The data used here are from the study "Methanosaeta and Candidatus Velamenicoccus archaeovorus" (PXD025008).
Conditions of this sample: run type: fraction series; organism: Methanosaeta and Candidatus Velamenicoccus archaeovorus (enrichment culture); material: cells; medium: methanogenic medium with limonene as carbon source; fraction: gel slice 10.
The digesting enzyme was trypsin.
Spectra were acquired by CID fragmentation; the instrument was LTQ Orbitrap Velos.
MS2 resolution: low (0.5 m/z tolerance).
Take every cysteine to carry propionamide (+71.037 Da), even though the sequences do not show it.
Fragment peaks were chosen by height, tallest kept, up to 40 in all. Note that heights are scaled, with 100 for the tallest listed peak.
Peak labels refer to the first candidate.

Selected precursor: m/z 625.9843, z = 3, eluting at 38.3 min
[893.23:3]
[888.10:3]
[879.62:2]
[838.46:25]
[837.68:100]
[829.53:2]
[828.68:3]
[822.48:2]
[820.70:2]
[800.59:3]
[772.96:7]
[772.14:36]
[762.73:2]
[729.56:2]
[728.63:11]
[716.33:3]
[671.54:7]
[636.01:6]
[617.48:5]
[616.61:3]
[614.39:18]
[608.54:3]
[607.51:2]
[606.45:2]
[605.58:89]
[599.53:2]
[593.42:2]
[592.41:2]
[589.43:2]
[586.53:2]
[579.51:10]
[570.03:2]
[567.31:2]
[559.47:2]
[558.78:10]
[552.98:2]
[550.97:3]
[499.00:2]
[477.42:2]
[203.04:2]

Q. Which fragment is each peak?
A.
203.04 b2
477.42 y10++
550.97 y11++
558.78 y17+++
579.51 y12++
728.63 y15++
772.14 y16++
837.68 y17++
888.10 y18++

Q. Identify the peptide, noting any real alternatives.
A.
1) TTMSNALGFGGHNATVVAK: almost certain, 99%

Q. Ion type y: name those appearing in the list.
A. y10, y11, y12, y15, y16, y17 and y18.

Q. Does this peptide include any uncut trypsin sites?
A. There are none.